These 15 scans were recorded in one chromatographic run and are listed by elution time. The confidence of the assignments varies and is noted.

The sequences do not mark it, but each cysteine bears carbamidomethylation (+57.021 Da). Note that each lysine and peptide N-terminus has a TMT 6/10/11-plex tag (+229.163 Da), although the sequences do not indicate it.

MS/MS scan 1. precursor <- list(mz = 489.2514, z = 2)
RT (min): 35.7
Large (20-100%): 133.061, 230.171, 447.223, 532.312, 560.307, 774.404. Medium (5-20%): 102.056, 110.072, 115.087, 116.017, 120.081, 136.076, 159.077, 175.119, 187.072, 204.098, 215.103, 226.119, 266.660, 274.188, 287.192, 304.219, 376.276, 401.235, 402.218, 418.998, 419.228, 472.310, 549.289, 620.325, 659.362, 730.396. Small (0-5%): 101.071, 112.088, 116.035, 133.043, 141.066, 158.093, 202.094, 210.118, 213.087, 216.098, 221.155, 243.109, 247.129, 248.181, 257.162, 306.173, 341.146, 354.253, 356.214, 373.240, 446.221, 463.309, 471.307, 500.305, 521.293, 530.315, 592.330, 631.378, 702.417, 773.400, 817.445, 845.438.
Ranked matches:
1. GCIVDAN, probability 0.98
Chemical formula: C37[13C]4H69N10[15N]O14S; Matched intensity: 56%; Residues whose order the peaks leave open: V4-D5
Fragment ions:
116.035 y1-17
133.043 imm(C(cam))
133.061 y1
187.072 y2-17
204.098 y2
215.103 internal VD
230.171 cleaved tag
287.192 b1
419.228 a2
447.223 b2
532.312 a3
560.307 b3
774.404 b5
817.445 a6
845.438 b6

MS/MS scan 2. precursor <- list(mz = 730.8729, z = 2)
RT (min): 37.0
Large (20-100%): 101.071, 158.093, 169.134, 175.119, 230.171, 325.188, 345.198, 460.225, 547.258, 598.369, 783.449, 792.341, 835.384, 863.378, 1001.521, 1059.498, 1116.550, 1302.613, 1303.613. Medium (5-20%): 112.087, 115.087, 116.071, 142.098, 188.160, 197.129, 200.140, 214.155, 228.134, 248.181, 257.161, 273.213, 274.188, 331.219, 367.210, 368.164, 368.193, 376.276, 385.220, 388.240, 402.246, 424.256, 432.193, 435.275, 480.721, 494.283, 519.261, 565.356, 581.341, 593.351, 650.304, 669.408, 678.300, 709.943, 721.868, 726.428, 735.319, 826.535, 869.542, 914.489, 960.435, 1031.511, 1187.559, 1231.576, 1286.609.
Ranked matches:
1. DDSMGGAPVQVR, probability 0.99
Chemical formula: C57[13C]4H102N17[15N]O21S; Matched intensity: 75%; Residues whose order the peaks leave open: none
Fragment ions:
101.071 imm(Q)
112.087 imm(R-17)
158.093 y1-17
169.134 internal PV-28
175.119 y1
197.129 internal PV
200.140 internal VQ-28
228.134 internal VQ
230.171 cleaved tag
257.161 y2-17
274.188 y2
325.188 internal PVQ
345.198 b1
385.220 y3-17
402.246 y3
424.256 internal PVQV
460.225 b2
519.261 a3
547.258 b3
581.341 y5-17
598.369 y5
650.304 a4
669.408 y6
678.300 b4
721.868 p-18^2+
726.428 y7
735.319 b5
783.449 y8
792.341 b6
835.384 a7
863.378 b7
914.489 y9
960.435 b8
1001.521 y10
1031.511 a9
1059.498 b9
1116.550 y11
1187.559 b10

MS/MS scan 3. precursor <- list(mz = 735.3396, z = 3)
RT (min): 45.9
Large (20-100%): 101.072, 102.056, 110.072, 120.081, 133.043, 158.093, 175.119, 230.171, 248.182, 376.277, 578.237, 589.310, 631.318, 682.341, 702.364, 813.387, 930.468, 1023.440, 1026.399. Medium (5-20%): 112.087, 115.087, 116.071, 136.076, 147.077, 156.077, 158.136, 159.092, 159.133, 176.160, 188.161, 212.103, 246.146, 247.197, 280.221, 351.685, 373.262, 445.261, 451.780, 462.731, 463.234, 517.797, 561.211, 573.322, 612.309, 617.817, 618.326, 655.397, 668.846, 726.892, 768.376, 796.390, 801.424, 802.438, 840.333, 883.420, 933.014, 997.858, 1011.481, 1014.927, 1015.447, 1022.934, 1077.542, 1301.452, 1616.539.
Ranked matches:
1. KWECDGEFDCQDR via the M+1 peak, probability 0.99
Chemical formula: C87[13C]8H141N23[15N]2O31S2; Matched intensity: 49%; Residues whose order the peaks leave open: K1-E3, C4-D5, F8-D9, C10-D12
Fragment ions:
101.072 imm(Q)
102.056 imm(E)
112.087 imm(R-17)
120.081 imm(F)
133.043 imm(C(cam))
158.093 y1-17
159.092 imm(W)
175.119 y1
230.171 cleaved tag
451.780 b3^2+
561.211 y4-17
578.237 y4
589.310 b5^2+
617.817 b6^2+
682.341 b7^2+
813.387 b9^2+
840.333 y6
1026.399 y8
1301.452 y10

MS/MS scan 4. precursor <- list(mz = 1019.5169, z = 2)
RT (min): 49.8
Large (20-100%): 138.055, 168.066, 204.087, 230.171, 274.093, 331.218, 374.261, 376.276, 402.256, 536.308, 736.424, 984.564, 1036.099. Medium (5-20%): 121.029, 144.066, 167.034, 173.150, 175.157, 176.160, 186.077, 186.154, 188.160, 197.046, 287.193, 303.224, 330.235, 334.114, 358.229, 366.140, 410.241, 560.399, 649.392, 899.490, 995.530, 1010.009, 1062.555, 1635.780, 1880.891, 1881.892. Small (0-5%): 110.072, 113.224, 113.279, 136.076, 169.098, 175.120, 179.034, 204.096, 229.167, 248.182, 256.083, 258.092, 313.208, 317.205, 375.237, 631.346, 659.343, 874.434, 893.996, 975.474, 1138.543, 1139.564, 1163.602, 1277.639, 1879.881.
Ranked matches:
1. TAPCTNTYYSLCK via the M+1 peak, probability 0.99
Chemical formula: C83[13C]8H143N19[15N]2O27S2; Matched intensity: 43%; Residues whose order the peaks leave open: P3-C4
Fragment ions:
136.076 imm(Y)
230.171 cleaved tag
303.224 a1
331.218 b1
374.261 a2
376.276 y1
402.256 b2
536.308 y2
631.346 a4
649.392 y3
659.343 b4
736.424 y4
874.434 b6
899.490 y5
975.474 b7
1010.009 p-18^2+
1062.555 y6
1138.543 b8
1163.602 y7
1277.639 y8
1635.780 y11

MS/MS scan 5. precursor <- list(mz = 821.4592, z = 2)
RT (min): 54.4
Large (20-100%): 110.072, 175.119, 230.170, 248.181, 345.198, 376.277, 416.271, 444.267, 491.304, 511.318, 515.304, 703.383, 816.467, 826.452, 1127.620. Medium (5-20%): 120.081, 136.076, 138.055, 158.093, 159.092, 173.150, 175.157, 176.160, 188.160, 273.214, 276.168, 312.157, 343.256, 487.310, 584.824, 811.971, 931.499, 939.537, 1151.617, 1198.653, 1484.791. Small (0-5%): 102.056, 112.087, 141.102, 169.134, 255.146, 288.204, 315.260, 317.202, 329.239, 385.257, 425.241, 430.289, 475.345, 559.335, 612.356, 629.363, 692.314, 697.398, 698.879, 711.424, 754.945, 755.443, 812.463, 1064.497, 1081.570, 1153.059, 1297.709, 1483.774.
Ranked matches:
1. DVAPVDLPDKD, probability 0.99
Chemical formula: C67[13C]8H122N14[15N]2O24; Matched intensity: 61%; Residues whose order the peaks leave open: P8-D9
Fragment ions:
230.170 cleaved tag
312.157 internal PVD
317.202 a1
345.198 b1
416.271 a2
425.241 internal PVDL
444.267 b2
487.310 a3
491.304 y2
515.304 b3
612.356 b4
703.383 y4
711.424 b5
754.945 b10^2+
755.443 b10^2+ iso1
812.463 p-18^2+
816.467 y5
826.452 b6
931.499 y6
939.537 b7
1127.620 y8
1151.617 b9
1198.653 y9

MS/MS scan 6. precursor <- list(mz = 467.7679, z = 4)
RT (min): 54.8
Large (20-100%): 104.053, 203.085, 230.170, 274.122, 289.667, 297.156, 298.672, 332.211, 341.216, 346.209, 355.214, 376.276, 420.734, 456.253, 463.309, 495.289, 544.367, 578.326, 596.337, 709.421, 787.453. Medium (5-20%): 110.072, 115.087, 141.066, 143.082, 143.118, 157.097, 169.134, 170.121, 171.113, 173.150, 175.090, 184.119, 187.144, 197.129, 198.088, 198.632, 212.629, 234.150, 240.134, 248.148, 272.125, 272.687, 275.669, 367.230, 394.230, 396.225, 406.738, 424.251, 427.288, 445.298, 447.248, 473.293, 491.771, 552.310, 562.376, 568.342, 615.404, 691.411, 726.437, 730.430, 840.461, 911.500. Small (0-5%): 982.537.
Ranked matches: unassigned

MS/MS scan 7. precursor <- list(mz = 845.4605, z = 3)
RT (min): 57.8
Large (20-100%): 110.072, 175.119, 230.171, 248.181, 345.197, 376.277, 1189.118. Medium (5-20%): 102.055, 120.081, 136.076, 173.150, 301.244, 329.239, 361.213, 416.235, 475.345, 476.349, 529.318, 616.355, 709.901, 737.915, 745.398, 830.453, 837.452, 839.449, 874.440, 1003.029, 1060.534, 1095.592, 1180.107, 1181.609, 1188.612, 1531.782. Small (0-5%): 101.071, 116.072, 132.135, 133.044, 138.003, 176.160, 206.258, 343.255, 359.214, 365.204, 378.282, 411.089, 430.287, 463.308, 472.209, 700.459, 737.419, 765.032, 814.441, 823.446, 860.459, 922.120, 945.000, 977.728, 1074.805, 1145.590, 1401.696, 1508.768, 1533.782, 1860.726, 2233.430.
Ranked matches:
1. DALSEEEIKAETNTLQQR via the M+1 peak, probability 0.99
Chemical formula: C101[13C]8H183N27[15N]2O39; Matched intensity: 46%; Residues whose order the peaks leave open: E7-K9, A10-E11, T12-N13, T14-Q17
Fragment ions:
101.071 imm(Q)
102.055 imm(E)
175.119 y1
230.171 cleaved tag
345.197 b1
416.235 b2
529.318 b3
616.355 b4
737.419 b9^2+
737.915 b9^2+ iso1
745.398 b5
830.453 y12^2+
837.452 b11^2+
839.449 p-17^3+
860.459 y7
874.440 b6
945.000 b13^2+
1003.029 y15^2+
1060.534 y9
1180.107 b17^2+

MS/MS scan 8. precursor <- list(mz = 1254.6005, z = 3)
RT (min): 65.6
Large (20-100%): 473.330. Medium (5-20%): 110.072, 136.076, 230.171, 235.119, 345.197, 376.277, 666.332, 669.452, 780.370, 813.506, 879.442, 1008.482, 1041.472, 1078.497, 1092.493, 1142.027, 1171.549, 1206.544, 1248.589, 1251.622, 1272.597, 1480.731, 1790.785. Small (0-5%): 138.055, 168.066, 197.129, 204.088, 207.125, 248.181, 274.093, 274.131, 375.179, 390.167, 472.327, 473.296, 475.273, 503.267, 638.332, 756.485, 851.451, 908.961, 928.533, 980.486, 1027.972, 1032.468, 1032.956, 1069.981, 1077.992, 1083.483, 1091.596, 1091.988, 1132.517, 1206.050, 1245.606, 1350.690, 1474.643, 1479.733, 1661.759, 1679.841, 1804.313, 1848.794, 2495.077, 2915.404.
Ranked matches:
1. DGTYNVEYTPYEEGPHTVEVCYDGSPVPK via the M+1 peak, probability 0.99
Chemical formula: C162[13C]8H248N36[15N]2O56S; Matched intensity: 87%; Residues whose order the peaks leave open: G2-T3, P10-E12, G14-P15, P26-V27
Fragment ions:
110.072 imm(H)
136.076 imm(Y)
197.129 internal PV
207.125 internal PH-28
230.171 cleaved tag
235.119 internal PH
345.197 b1
376.277 y1
390.167 internal PYE
473.330 y2
475.273 a3
503.267 b3
638.332 a4
666.332 b4
669.452 y4
756.485 y5
780.370 b5
813.506 y6
851.451 a6
879.442 b6
908.961 y14^2+
928.533 y7
980.486 a7
1008.482 b7
1032.468 b16-18^2+
1032.956 b16-17^2+
1041.472 b16^2+
1083.483 b17-17^2+
1091.596 y8
1091.988 b17^2+
1092.493 b17^2+ iso1
1132.517 b18-18^2+
1171.549 b8
1206.050 b19^2+
1206.544 b19^2+ iso1
1248.589 p-17^3+
1251.622 y9
1272.597 b9
1350.690 y10
1474.643 b23^2+
1479.733 y11
1480.731 y11 iso1
1661.759 b12
1679.841 y13
1790.785 b13

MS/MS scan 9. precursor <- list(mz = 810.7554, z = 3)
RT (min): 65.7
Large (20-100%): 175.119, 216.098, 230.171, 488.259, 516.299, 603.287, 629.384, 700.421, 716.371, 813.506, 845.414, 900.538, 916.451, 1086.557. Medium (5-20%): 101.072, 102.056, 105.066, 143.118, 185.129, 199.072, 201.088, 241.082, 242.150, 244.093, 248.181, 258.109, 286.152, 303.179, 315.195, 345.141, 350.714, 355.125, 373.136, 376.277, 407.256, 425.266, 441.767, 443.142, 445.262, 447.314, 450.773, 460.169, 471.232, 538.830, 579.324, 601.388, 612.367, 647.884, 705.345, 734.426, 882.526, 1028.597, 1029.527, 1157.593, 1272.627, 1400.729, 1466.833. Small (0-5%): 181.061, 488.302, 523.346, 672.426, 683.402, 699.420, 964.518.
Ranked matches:
1. SQALALSQEDAGLAEIDGQQR via the M+1 peak, probability 0.99
Chemical formula: C98[13C]4H170N29[15N]O38; Matched intensity: 80%; Residues whose order the peaks leave open: S1-Q2, G18-Q19
Fragment ions:
101.072 imm(Q)
102.056 imm(E)
175.119 y1
185.129 internal AL
201.088 internal AE
216.098 internal SQ
230.171 cleaved tag
242.150 internal AGL
244.093 internal DAG
258.109 internal QE
286.152 y2-17
303.179 y2
345.141 internal SQE
355.125 internal QED-18
373.136 internal QED
445.262 b2
460.169 internal SQED
471.232 y4-17
488.259 y4
488.302 a3
516.299 b3
601.388 a4
603.287 y5
629.384 b4
672.426 a5
700.421 b5
716.371 y6
813.506 b6
845.414 y7
882.526 b7-18
900.538 b7
916.451 y8
1028.597 b8
1029.527 y9
1086.557 y10
1157.593 y11
1272.627 y12
1400.729 b12

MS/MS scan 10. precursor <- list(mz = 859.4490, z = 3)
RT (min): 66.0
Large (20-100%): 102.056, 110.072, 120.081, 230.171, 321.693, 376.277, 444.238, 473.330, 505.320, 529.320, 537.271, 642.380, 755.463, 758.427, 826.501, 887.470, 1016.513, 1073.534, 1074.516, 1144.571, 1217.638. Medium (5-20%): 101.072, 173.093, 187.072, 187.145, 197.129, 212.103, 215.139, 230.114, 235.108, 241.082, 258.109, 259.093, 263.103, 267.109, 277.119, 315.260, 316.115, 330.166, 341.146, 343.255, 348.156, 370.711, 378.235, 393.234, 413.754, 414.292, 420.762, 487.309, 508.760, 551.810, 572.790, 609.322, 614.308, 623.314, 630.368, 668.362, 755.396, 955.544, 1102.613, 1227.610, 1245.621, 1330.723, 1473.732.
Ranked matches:
1. LADTQEEGATLDFEALHEK via the M+1 peak, probability 0.99
Chemical formula: C107[13C]8H181N25[15N]2O39; Matched intensity: 84%; Residues whose order the peaks leave open: none
Fragment ions:
101.072 imm(Q)
102.056 imm(E)
110.072 imm(H)
120.081 imm(F)
173.093 internal AT
187.072 internal AD
187.145 internal TL-28
197.129 internal TL-18
212.103 internal TQ-18
215.139 internal TL
230.114 internal TQ
230.171 cleaved tag
235.108 internal DF-28
241.082 internal EE-18
258.109 internal QE
259.093 internal EE
263.103 internal DF
267.109 internal HE
277.119 internal FE
315.260 a1
316.115 internal EEG
321.693 y3^2+
330.166 internal TLD
343.255 b1
348.156 internal FEA
376.277 y1
378.235 y4^2+
413.754 y5^2+
414.292 b2
487.309 y2-18
505.320 y2
529.320 b3
551.810 y7^2+
609.322 y8^2+
630.368 b4
642.380 y3
755.463 y4
758.427 b5
826.501 y5
887.470 b6
955.544 y6
1016.513 b7
1073.534 b8
1102.613 y7
1144.571 b9
1217.638 y8
1227.610 b10-18
1245.621 b10
1330.723 y9
1473.732 b12

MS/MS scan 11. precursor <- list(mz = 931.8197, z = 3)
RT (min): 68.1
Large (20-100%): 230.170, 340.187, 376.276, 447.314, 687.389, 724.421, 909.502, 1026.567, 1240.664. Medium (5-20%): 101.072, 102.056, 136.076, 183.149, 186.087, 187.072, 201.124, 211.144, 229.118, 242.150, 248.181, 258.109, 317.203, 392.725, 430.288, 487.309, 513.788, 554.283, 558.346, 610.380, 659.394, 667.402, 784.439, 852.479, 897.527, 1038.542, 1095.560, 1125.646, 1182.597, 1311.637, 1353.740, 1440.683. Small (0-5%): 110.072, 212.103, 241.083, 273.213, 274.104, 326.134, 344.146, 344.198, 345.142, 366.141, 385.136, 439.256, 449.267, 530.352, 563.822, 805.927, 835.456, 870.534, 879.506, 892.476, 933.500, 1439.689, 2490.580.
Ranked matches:
1. SLGAEPLEVDIQESGEGQGGYAK via the M+1 peak, probability 0.99
Chemical formula: C115[13C]8H196N28[15N]2O43; Matched intensity: 91%; Residues whose order the peaks leave open: none
Fragment ions:
101.072 imm(Q)
102.056 imm(E)
136.076 imm(Y)
183.149 internal PL-28
186.087 internal GQ
187.072 internal GE
201.124 internal EV-28
211.144 internal PL
229.118 internal EV
230.170 cleaved tag
242.150 internal IQ
258.109 internal QE
274.104 internal ESG
317.203 b1
326.134 internal EVD-18
340.187 internal EPL
344.146 internal EVD
345.142 internal QES
376.276 y1
430.288 b2
439.256 internal PLEV
447.314 y2
487.309 b3
530.352 a4
554.283 internal PLEVD
558.346 b4
610.380 y3
659.394 a5
667.402 y4
687.389 b5
724.421 y5
784.439 b6
835.456 y6-17
852.479 y6
892.476 y7-17
897.527 b7
909.502 y7
1026.567 b8
1038.542 y8
1095.560 y9
1125.646 b9
1182.597 y10
1240.664 b10
1311.637 y11
1353.740 b11
1439.689 y12
1440.683 y12 iso1

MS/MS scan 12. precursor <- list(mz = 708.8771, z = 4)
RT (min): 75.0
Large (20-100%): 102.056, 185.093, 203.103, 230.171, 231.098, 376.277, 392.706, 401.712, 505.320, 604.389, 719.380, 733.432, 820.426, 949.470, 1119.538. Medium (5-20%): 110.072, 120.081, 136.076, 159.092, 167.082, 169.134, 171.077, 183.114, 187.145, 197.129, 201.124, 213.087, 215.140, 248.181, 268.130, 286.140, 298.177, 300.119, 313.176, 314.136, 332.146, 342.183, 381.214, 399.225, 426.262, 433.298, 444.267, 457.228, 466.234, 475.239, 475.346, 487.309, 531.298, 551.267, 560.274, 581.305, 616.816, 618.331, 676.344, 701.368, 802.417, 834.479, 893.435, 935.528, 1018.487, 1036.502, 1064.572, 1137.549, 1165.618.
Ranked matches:
1. VDSSTTESTITTTITETTEVEK via the M+1 peak, probability 0.99
Chemical formula: C113[13C]8H205N25[15N]2O49; Matched intensity: 69%; Residues whose order the peaks leave open: V1-D2, I10-I14
Fragment ions:
102.056 imm(E)
185.093 internal TT-18
187.145 internal TI-28
197.129 internal TI-18
203.103 internal TT
213.087 internal TE-18
215.140 internal TI
230.171 cleaved tag
231.098 internal TE
314.136 internal TTE-18
332.146 internal TTE
376.277 y1
444.267 b2
487.309 y2-18
505.320 y2
531.298 b3
604.389 y3
618.331 b4
701.368 b5-18
719.380 b5
733.432 y4
802.417 b6-18
820.426 b6
834.479 y5
935.528 y6
949.470 b7
1018.487 b8-18
1036.502 b8
1064.572 y7
1119.538 b9-18
1137.549 b9
1165.618 y8

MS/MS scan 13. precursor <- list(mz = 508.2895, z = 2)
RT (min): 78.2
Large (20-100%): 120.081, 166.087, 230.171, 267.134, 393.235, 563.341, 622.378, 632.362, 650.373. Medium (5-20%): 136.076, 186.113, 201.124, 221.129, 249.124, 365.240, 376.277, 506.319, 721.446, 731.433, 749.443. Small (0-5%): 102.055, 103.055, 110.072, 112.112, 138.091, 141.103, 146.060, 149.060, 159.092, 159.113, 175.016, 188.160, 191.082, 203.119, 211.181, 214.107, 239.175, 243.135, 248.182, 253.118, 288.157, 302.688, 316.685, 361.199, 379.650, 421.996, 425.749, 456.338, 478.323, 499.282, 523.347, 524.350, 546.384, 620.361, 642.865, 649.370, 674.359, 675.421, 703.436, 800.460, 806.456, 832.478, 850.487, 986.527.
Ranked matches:
1. YLGSVTF, probability 0.99
Chemical formula: C46[13C]4H75N8[15N]O13; Matched intensity: 83%; Residues whose order the peaks leave open: none
Fragment ions:
120.081 imm(F)
136.076 imm(Y)
166.087 y1
201.124 internal VT
230.171 cleaved tag
249.124 y2-18
267.134 y2
288.157 internal SVT
365.240 a1
393.235 b1
478.323 a2
499.282 p-18^2+
506.319 b2
563.341 b3
622.378 a4
632.362 b4-18
650.373 b4
721.446 a5
731.433 b5-18
749.443 b5
832.478 b6-18
850.487 b6

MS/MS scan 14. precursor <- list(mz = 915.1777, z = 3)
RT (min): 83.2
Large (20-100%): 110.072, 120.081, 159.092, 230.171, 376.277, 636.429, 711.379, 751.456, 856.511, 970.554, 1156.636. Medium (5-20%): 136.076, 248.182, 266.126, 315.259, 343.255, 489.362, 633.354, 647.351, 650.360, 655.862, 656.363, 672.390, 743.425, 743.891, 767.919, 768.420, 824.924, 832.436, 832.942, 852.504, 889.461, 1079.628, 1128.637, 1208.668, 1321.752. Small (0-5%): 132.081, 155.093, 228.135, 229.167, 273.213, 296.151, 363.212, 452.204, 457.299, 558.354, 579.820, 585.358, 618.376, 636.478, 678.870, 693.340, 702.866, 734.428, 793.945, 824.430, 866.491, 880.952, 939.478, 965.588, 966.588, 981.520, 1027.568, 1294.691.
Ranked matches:
1. INQSALNWHQLENLTN(deam)FIK via the M+1 peak, probability 0.90
Chemical formula: C119[13C]8H198N30[15N]2O35; Matched intensity: 84%; Residues whose order the peaks leave open: none
Fragment ions:
110.072 imm(H)
120.081 imm(F)
159.092 imm(W)
228.135 internal LN
230.171 cleaved tag
266.126 internal HQ
315.259 a1
343.255 b1
376.277 y1
452.204 internal WHQ
457.299 b2
489.362 y2
585.358 b3
636.429 y3
647.351 b9^2+
672.390 b4
702.866 b10-17^2+
711.379 b10^2+
734.428 y4-17
743.425 b5
751.456 y4
767.919 b11^2+
768.420 b11^2+ iso1
793.945 y11^2+
832.436 b12^2+
832.942 b12^2+ iso1
852.504 y5
856.511 b6
880.952 b13-17^2+
889.461 b13^2+
965.588 y6
966.588 y6 iso1
970.554 b7
1079.628 y7
1128.637 a8
1156.636 b8
1208.668 y8
1321.752 y9

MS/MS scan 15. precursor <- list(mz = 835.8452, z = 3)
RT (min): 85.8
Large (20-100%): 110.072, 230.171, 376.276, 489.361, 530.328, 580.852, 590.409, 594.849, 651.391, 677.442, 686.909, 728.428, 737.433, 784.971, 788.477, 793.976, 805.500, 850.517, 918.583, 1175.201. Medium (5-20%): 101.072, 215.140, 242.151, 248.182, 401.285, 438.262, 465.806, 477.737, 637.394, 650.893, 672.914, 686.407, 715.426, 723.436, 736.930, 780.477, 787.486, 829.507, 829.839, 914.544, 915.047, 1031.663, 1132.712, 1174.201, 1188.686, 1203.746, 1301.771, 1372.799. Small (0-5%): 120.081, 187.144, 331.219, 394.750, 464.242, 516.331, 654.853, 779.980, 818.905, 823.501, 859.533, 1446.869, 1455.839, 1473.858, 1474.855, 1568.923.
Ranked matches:
1. TLKEEEIATILQSTLK via the M+1 peak, probability 0.99
Chemical formula: C104[13C]12H201N22[15N]3O34; Matched intensity: 82%; Residues whose order the peaks leave open: L2-K3
Fragment ions:
101.072 imm(Q)
187.144 internal TI-28
215.140 internal TI
230.171 cleaved tag
242.151 internal LQ
331.219 b1
376.276 y1
401.285 b3^2+
465.806 b4^2+
489.361 y2
530.328 b5^2+
590.409 y3
594.849 b6^2+
651.391 b7^2+
677.442 y4
686.909 b8^2+
728.428 b9-18^2+
737.433 b9^2+
784.971 b10-18^2+
787.486 y5-18
788.477 y5-17
793.976 b10^2+
805.500 y5
829.507 p-18^3+
829.839 p-17^3+
850.517 b11^2+
914.544 b12^2+
915.047 b12^2+ iso1
918.583 y6
1031.663 y7
1132.712 y8
1188.686 b6
1203.746 y9
1301.771 b7
1372.799 b8
1455.839 b9-18
1473.858 b9
1474.855 b9 iso1
1568.923 b10-18

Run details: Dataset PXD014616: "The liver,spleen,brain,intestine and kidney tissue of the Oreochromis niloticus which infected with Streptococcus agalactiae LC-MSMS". This one is from Oreochromis niloticus niloticus. Tissue lysis in urea/SDS, reduction, alkylation, trypsin digestion, TMT labelling, pooling, high-pH reversed-phase fractionation, then nanoLC C18 with Q Exactive MS/MS (m/z 350-1300). Sample conditions: fraction: 5. enzyme=trypsin. The spectra come from Q Exactive, and fragmentation was by HCD.